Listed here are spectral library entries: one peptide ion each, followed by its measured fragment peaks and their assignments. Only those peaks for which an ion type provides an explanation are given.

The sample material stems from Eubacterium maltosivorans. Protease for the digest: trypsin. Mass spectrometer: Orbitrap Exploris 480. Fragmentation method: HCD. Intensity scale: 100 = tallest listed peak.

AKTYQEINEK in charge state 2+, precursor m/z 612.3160
129.102	100	y1-H2O
147.113	8	y1
200.139	29	b2
258.145	9	y2-H2O
390.200	18	y3
503.285	8	y4
576.799	10	y9++
603.305	10	prec-H2O++
743.362	7	y6-NH3
760.387	17	y6
923.449	24	y7
1006.486	13	y8-H2O
1007.462	7	y8-NH3
1024.492	54	y8
Probability: 99%